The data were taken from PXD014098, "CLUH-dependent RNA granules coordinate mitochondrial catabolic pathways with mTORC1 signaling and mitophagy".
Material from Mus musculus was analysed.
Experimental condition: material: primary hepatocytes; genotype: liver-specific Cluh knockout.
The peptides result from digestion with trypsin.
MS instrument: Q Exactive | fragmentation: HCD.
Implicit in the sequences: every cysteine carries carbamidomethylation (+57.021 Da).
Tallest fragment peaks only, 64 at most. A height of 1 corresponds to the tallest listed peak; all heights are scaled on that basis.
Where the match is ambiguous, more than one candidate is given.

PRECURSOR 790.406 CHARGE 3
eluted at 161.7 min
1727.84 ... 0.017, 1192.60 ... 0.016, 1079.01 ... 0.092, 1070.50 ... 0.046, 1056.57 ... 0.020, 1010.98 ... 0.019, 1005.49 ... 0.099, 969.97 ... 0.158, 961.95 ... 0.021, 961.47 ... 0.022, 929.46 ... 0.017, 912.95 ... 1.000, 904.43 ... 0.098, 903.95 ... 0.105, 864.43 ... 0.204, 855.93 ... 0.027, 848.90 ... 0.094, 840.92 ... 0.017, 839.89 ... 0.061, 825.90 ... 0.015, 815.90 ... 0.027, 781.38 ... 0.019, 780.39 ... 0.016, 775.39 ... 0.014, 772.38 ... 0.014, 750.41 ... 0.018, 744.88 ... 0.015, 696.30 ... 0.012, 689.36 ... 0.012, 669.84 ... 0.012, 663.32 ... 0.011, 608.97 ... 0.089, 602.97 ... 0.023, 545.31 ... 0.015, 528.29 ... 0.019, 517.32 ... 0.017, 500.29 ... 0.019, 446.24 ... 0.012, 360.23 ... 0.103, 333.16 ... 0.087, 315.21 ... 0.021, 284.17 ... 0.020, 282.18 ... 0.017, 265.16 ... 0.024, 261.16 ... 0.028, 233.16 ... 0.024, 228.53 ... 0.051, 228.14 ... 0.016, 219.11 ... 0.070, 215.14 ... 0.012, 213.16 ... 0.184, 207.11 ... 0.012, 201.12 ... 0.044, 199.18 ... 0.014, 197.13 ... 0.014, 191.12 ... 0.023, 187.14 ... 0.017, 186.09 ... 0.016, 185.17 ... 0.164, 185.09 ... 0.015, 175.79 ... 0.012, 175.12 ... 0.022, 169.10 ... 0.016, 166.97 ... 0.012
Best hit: VLFANPPSSTYEEALRYFHK
Confidence in the match: confident
Protein: Regulator of microtubule dynamics protein 1 (Rmdn1, Q9DCV4); Protein positions: 226-245; Species: Mus musculus
Fragment assignments: y2 284.17; y5 750.41; y9 1192.60; y12++ 772.38; y13++ 815.90; y14 1727.84; y14++ 864.43; y15++ 912.95; y17++ 1005.49; y18++ 1079.01; b2 213.16; b3 360.23; b5 545.31; y15-H2O++ 903.95; y15-NH3++ 904.43; b5-NH3 528.29; b17-NH3++ 961.47; a2 185.17; a5 517.32; int PS 185.09; int AN 186.09; int FA-CO 191.12; int FA 219.11; int LF-CO 233.16; int LF 261.16; int FAN 333.16; int LFAN 446.24